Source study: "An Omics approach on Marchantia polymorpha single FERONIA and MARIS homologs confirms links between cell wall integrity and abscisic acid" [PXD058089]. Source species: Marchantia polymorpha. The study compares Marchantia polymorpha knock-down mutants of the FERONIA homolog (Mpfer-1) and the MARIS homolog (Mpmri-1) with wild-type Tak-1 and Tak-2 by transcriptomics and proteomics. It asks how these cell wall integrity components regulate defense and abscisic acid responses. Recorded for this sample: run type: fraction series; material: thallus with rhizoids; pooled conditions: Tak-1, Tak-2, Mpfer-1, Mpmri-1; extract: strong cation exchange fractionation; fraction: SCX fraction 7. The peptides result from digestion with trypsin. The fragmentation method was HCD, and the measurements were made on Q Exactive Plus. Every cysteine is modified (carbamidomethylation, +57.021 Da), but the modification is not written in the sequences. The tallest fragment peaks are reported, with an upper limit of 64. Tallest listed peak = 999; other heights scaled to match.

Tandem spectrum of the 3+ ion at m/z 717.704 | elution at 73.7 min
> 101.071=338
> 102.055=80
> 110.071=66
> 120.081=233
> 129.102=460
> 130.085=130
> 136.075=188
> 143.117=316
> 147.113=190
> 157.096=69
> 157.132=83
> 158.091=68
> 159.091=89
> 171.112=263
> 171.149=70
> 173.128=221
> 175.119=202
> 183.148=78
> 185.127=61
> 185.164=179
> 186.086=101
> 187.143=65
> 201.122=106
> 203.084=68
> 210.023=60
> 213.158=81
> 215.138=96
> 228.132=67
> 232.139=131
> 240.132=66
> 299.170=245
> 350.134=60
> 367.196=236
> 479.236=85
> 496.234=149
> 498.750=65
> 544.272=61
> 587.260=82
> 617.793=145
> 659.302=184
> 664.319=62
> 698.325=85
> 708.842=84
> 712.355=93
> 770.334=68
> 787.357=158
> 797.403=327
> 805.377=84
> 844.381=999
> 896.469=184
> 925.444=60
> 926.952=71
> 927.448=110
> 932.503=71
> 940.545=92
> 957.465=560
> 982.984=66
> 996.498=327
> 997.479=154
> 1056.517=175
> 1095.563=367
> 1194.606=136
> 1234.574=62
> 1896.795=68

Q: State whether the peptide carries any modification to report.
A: No reportable modification.

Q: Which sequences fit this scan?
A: AVQPIKDEDVVIGQYEGYK, probability 99%

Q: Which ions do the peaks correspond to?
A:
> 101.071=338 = imm(Q)
> 102.055=80 = imm(E)
> 110.071=66 = ?
> 120.081=233 = ?
> 129.102=460 = y1-H2O
> 130.085=130 = y1-NH3
> 136.075=188 = imm(Y)
> 143.117=316 = a2
> 147.113=190 = y1
> 157.096=69 = ?
> 157.132=83 = ?
> 158.091=68 = internal-GQ-CO
> 159.091=89 = ?
> 171.112=263 = b2
> 171.149=70 = ?
> 173.128=221 = ?
> 175.119=202 = ?
> 183.148=78 = ?
> 185.127=61 = ?
> 185.164=179 = internal-VI-CO
> 186.086=101 = internal-GQ
> 187.143=65 = ?
> 201.122=106 = ?
> 203.084=68 = ?
> 210.023=60 = ?
> 213.158=81 = internal-VI
> 215.138=96 = ?
> 228.132=67 = internal-VQ
> 232.139=131 = ?
> 240.132=66 = ?
> 299.170=245 = b3
> 350.134=60 = internal-YEG
> 367.196=236 = y3
> 479.236=85 = y8++
> 496.234=149 = y4
> 498.750=65 = b9++
> 544.272=61 = ?
> 587.260=82 = ?
> 617.793=145 = ?
> 659.302=184 = y5
> 664.319=62 = ?
> 698.325=85 = ?
> 708.842=84 = ?
> 712.355=93 = ?
> 770.334=68 = y6-NH3
> 787.357=158 = y6
> 797.403=327 = ?
> 805.377=84 = ?
> 844.381=999 = y7
> 896.469=184 = ?
> 925.444=60 = ?
> 926.952=71 = ?
> 927.448=110 = ?
> 932.503=71 = ?
> 940.545=92 = ?
> 957.465=560 = y8
> 982.984=66 = ?
> 996.498=327 = b9
> 997.479=154 = ?
> 1056.517=175 = y9
> 1095.563=367 = b10
> 1194.606=136 = ?
> 1234.574=62 = ?
> 1896.795=68 = ?

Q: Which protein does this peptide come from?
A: Glucose-6-phosphate 1-dehydrogenase (AXG93_4273s1020, A0A176VET3), residues 315 to 333 (shared; other genes: 1).

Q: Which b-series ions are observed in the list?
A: b2, b3, b9 and b10.

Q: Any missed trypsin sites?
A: 1, after K6.